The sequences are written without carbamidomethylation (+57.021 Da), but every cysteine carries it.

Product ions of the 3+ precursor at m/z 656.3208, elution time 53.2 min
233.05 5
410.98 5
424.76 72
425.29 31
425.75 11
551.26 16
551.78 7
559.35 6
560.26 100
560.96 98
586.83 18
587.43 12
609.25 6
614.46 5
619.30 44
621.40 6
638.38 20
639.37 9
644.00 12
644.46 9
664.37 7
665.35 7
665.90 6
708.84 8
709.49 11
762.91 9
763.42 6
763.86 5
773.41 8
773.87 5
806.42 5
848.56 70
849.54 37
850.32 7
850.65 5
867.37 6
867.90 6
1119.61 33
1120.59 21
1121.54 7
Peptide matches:
1. GRPPTEPLPDGWIM[+15.9949]TFH | 80%
2. GRPPTEPLPDGWIMTFH[+15.9949] | 10%
Localization is not certain.
Measured neutral mass: 1965.941 Da
Fragment assignments (top candidate): 551.26 = y(4), 664.37 = y(5), 1119.61 = y(9), 560.26 = y(9)²⁺, 638.38 = b(6), 848.56 = b(8), 424.76 = b(8)²⁺, 559.35 = b(11)²⁺, 708.84 = b(13)²⁺, 621.40 = b(6)-NH3, 773.41 = b(14)-H2O²⁺, 639.37 = b(6)+i, 849.54 = b(8)+i, 1120.59 = y(9)+i

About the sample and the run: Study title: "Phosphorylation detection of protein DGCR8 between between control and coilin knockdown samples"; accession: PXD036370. The specimen is from Homo sapiens. Experimental condition: material: DGCR8 protein gel band; genotype: control; extract: in-gel tryptic digest. Enzyme: trypsin. Run on Orbitrap Fusion, fragmented with CID. Low-resolution MS/MS; allow 0.5 m/z on fragment masses.